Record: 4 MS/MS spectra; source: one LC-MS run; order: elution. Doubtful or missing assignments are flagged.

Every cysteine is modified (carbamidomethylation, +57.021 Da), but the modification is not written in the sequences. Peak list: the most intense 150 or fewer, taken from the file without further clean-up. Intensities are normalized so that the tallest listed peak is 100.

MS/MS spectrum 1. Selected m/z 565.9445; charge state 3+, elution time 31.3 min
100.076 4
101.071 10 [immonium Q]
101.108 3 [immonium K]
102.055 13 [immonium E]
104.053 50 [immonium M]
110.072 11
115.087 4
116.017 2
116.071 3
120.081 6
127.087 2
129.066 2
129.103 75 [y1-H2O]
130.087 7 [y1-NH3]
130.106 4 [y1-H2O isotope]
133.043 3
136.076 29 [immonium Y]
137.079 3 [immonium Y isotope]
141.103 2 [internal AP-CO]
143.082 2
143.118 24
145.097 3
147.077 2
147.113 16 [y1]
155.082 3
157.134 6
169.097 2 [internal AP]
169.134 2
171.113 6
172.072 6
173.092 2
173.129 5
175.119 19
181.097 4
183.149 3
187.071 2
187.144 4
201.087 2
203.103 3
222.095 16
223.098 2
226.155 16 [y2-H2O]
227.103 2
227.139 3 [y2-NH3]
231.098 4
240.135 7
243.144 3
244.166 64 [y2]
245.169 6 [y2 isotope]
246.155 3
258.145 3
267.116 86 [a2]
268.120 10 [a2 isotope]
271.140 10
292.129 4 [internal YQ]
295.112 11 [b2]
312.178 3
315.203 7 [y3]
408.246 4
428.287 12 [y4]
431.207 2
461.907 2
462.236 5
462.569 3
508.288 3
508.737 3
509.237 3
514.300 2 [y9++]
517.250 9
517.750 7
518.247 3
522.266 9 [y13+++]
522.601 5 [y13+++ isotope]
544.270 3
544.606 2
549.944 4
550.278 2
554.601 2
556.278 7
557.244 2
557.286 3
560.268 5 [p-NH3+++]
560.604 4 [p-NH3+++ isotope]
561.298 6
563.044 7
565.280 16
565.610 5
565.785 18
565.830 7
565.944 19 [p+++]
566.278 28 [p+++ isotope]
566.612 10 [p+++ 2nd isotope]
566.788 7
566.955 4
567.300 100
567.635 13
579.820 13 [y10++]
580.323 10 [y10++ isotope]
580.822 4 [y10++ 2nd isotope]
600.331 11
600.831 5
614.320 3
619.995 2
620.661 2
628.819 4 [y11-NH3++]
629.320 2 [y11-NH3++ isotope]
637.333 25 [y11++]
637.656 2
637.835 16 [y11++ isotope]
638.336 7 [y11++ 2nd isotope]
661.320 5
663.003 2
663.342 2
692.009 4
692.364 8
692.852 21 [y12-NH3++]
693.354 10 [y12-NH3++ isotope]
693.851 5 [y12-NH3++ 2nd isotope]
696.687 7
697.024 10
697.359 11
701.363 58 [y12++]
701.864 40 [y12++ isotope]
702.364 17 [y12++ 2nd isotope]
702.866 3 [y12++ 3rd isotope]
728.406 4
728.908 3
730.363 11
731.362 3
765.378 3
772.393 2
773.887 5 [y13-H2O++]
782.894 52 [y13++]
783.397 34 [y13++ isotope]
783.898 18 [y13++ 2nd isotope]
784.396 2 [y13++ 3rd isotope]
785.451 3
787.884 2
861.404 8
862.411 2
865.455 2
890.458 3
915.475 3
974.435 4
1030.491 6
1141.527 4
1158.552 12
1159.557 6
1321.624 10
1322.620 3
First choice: MYQDMAKREDLAPK, probability 99%
PTMs: none; Elemental formula: C72H118N20O23S2; Calculated mass: 1694.8120 Da; Intensity explained: 59%; Protein match: Hemogen (HEMGN, Q9BXL5)

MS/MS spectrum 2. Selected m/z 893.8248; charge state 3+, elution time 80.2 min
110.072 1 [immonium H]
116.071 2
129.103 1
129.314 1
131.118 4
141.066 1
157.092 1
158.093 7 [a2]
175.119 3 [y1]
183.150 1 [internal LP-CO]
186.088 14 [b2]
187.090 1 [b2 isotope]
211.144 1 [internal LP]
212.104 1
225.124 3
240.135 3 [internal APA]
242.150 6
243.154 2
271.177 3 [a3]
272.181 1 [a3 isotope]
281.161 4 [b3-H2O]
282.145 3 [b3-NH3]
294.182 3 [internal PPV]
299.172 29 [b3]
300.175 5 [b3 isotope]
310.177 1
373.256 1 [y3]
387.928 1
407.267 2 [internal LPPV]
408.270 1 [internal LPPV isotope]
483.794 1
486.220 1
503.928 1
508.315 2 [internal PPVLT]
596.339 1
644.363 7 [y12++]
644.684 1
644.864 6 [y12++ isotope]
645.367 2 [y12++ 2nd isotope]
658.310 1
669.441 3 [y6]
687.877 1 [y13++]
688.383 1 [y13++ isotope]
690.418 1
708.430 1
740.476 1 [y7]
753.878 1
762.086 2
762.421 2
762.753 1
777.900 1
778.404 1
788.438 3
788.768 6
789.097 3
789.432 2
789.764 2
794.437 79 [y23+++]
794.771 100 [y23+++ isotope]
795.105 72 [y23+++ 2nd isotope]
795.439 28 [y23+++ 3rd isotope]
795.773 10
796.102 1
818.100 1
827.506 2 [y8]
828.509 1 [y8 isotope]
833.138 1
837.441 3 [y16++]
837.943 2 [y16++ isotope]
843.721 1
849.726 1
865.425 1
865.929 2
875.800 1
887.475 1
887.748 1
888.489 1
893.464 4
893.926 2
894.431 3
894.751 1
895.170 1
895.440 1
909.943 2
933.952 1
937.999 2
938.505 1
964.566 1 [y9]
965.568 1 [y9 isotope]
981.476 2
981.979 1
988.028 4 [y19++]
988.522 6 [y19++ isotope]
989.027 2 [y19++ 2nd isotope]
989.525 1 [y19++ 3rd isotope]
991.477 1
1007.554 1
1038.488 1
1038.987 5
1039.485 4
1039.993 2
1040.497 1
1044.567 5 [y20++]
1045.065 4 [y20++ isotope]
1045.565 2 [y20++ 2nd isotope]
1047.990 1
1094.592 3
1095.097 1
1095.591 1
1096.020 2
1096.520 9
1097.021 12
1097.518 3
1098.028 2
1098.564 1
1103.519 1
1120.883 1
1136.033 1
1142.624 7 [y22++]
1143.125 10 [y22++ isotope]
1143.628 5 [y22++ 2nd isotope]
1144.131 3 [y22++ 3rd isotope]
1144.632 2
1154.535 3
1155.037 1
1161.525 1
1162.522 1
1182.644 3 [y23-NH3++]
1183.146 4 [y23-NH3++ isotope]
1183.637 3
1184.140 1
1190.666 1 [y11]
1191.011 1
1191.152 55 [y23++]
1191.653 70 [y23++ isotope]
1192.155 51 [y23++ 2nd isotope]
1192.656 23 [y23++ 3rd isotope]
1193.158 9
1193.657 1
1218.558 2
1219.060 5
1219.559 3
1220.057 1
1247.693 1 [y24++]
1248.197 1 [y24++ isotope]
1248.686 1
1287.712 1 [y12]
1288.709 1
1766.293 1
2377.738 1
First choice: NALPPVLTTVNGQSPPEHSAPAKVVR, probability 90%
PTMs: none; Elemental formula: C118H195N35O36; Calculated mass: 2678.4504 Da; Intensity explained: 79%; Protein match: La-related protein 1 (LARP1, Q6PKG0)

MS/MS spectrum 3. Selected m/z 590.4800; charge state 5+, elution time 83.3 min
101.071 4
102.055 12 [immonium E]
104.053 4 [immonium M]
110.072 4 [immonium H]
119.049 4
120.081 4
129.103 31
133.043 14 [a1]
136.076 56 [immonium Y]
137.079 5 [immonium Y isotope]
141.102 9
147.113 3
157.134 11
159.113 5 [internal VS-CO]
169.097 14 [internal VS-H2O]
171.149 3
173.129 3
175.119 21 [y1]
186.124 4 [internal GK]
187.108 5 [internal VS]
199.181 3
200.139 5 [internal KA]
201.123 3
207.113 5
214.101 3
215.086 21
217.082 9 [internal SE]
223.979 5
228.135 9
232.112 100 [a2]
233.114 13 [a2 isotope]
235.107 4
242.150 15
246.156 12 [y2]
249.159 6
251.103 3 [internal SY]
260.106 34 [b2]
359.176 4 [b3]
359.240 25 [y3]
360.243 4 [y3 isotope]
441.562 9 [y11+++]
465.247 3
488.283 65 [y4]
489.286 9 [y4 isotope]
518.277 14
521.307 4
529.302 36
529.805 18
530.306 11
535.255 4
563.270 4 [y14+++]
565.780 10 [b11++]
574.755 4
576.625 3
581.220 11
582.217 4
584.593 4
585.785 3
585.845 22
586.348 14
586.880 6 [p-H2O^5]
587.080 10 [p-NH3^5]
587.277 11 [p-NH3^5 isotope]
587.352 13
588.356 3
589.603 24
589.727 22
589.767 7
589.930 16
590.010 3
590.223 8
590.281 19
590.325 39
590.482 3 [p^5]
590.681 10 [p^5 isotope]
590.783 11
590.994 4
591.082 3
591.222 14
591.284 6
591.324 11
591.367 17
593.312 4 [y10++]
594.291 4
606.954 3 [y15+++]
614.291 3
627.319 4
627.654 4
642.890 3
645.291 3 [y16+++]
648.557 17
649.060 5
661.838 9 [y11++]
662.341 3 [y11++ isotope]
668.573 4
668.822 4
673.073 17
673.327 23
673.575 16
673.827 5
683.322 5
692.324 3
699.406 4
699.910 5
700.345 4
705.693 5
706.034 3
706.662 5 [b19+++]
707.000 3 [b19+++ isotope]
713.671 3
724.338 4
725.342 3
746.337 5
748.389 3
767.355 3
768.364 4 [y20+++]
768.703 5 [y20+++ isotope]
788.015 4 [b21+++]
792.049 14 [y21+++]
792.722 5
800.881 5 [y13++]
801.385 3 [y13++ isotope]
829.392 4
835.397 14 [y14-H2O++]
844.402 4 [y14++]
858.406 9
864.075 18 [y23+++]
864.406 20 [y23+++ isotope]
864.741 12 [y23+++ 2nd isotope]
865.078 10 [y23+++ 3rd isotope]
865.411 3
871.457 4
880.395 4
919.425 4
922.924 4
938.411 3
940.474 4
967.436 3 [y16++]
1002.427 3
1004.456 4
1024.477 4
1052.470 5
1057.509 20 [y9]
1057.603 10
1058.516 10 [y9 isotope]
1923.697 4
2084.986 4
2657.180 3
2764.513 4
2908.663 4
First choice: CVVSEAGKALDMSYDHKPEDEVELAR, probability 99%
PTMs: only the fixed ones; Elemental formula: C124H198N34O45S2; Calculated mass: 2947.3692 Da; Intensity explained: 47%; Protein match: Protein phosphatase 1G (PPM1G, O15355)

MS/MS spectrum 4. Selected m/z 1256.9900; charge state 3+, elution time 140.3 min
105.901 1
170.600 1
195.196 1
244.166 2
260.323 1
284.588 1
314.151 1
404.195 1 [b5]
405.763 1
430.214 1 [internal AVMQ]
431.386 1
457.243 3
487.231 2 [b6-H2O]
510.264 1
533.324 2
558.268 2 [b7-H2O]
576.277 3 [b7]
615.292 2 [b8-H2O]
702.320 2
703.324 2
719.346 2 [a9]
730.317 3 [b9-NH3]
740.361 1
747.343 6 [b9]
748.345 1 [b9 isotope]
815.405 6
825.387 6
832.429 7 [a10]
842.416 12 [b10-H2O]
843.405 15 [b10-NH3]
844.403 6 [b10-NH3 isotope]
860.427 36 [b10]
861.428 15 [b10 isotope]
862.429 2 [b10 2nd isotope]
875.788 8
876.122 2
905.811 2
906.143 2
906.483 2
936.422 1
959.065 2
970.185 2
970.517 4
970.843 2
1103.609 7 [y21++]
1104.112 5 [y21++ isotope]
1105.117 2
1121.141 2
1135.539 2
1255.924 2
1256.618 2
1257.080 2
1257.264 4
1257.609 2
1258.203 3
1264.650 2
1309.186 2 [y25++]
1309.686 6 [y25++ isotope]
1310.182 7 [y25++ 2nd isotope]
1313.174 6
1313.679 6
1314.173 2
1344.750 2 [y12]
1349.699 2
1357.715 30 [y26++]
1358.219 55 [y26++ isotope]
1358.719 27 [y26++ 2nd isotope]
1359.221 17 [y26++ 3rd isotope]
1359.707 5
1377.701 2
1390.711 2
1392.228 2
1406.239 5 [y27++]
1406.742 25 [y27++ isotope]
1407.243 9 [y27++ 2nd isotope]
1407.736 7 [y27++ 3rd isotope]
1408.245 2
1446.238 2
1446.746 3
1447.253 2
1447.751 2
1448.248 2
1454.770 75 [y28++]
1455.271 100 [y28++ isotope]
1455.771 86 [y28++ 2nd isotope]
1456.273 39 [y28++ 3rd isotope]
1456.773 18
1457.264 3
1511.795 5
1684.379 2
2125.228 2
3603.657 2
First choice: FGAGATAGNIPPPPPGCPPNAAQLAVMQGANVLVTQRK at M+1, probability 60%; or something else, probability 40%

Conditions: Sample species: Homo sapiens. Sample details: strain: K562; material: cytoplasmic fraction; extract: total protein; method: nanoLC-MS/MS Q Exactive Plus, data-dependent. The peptides come from proteins digested with trypsin. Precursors were fragmented using HCD.